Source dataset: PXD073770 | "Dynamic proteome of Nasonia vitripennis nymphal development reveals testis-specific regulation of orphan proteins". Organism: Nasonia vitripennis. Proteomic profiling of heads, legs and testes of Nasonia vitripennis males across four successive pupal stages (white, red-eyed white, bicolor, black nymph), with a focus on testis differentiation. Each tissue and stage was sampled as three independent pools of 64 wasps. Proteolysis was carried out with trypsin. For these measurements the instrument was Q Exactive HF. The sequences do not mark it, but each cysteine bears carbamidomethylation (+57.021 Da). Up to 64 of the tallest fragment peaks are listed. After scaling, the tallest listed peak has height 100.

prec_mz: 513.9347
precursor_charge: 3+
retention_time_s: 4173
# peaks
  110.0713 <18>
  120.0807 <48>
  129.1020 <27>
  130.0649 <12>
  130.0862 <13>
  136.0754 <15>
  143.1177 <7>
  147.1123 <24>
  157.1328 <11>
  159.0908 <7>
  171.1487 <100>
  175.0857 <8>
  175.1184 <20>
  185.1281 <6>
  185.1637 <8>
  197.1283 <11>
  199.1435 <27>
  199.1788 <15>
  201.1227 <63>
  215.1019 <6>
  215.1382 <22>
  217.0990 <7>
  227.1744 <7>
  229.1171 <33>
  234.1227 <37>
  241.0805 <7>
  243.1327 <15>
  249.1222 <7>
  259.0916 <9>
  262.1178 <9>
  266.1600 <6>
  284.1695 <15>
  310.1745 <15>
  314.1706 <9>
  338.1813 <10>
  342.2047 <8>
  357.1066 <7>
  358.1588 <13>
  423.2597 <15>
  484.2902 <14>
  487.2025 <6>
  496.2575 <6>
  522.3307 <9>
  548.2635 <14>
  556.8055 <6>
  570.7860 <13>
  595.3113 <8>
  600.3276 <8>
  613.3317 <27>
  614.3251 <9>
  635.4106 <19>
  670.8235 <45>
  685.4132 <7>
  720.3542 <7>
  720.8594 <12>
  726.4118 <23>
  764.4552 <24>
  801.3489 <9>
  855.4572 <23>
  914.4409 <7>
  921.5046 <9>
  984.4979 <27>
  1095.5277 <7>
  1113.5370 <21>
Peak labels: y1 at 147.11, y2 at 284.17, y4 at 484.29, y5 at 613.33, y6 at 726.41, y7 at 855.46, y8 at 984.50, y9 at 1113.54, y12^2+ at 720.86, b2 at 199.14, b3 at 314.17, y1-18 at 129.10, y1-17 at 130.09, y2-18 at 266.16, y5-18 at 595.31, y9-18 at 1095.53, y9-18^2+ at 548.26, a2 at 171.15, int SLH at 338.18, int DLE at 358.16, int DLEE at 487.20, imm. H at 110.07
Peptide: VVDLEEEIESLHK
How sure: confident
Modifications: none | Calculated mass: 1538.7828 Da | Precursor mass error: -0.3 ppm | Intensity explained: 42% | Precursor neutral mass: 1538.782 Da | Order not shown by the fragments: S10-L11
Apparently also in the isolation window: NFELVLYK, 2+, precursor 513.29. Ions: b2 at 262.12, y2 at 310.17, y3 at 423.26, y4 at 522.33, y5 at 635.41, y6 at 764.46